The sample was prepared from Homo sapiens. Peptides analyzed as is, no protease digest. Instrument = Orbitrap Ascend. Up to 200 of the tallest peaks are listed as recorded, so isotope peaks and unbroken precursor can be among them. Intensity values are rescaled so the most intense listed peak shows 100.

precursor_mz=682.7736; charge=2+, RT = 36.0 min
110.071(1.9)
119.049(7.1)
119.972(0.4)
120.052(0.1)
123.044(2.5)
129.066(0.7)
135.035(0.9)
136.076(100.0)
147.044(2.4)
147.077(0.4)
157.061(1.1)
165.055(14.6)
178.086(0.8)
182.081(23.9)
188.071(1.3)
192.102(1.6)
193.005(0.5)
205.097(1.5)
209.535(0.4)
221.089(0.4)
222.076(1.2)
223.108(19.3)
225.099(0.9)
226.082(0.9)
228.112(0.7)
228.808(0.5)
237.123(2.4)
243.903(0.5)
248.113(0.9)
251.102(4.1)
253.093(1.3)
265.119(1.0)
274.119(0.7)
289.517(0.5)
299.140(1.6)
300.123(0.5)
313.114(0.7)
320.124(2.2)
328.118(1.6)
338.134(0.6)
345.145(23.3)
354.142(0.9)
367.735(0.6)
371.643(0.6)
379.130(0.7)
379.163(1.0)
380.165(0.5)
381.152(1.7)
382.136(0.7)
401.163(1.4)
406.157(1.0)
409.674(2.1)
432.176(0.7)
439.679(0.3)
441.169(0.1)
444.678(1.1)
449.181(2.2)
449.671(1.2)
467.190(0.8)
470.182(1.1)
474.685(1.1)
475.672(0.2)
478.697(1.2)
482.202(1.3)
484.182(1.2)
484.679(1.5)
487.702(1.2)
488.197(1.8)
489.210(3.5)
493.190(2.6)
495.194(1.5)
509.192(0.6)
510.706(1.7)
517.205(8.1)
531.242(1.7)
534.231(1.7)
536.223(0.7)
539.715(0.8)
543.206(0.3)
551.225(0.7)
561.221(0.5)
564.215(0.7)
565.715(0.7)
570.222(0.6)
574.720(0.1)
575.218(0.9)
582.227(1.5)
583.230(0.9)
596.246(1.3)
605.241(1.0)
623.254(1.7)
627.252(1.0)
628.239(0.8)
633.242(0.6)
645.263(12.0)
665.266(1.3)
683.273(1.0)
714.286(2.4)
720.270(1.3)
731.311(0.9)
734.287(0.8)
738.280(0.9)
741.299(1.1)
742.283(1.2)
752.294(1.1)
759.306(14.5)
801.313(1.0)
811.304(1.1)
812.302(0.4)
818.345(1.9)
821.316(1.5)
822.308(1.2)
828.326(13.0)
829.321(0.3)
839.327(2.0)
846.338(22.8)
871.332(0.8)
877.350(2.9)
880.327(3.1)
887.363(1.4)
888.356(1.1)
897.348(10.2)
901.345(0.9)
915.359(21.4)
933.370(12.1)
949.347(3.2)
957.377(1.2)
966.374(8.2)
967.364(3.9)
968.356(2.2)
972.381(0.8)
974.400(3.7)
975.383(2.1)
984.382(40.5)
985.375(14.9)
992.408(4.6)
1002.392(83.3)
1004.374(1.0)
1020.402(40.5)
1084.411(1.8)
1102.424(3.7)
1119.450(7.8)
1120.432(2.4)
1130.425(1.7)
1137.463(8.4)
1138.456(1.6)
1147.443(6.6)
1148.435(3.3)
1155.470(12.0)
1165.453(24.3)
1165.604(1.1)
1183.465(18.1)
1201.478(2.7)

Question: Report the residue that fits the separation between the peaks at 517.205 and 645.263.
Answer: Gap of 128.058 observed, consistent with residue mass 128.059 for glutamine (Q).

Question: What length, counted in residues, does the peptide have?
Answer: The peptide has 11 residues.

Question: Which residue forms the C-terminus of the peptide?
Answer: Y, tyrosine.

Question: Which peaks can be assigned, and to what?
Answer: 110.071 = imm H | 136.076 = imm Y | 182.081 = y1 | 223.108 = SY-28 internal | 225.099 = DH-28 internal | 237.123 = a2 | 251.102 = SY internal | 253.093 = DH internal | 265.119 = b2 | 320.124 = SSY-18 internal | 338.134 = SSY internal | 345.145 = y2 | 354.142 = TDH internal | 371.643 = b6-17(2+) | 380.165 = HQN internal | 381.152 = DHQ internal | 432.176 = y3 | 467.190 = b8(2+) | 482.202 = TDHQ internal | 489.210 = a4 | 495.194 = DHQN internal | 510.706 = b9(2+) | 517.205 = b4 | 627.252 = b5-18 | 628.239 = b5-17 | 645.263 = b5 | 731.311 = a6 | 741.299 = b6-18 | 742.283 = b6-17 | 759.306 = b6 | 818.345 = a7 | 828.326 = b7-18 | 846.338 = b7 | 915.359 = b8-18 | 933.370 = b8 | 992.408 = a9 | 1002.392 = b9-18 | 1020.402 = b9 | 1155.470 = a10 | 1165.453 = b10-18 | 1183.465 = b10 | 1201.478 = y10

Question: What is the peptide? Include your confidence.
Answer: YTDHQNSSSYY
Confidence in the match: 0.99

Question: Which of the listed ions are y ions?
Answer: y1, y2, y3 and y10.

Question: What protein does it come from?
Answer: Transcription factor SOX-9 (SOX9, P48436), residues 442 to 452.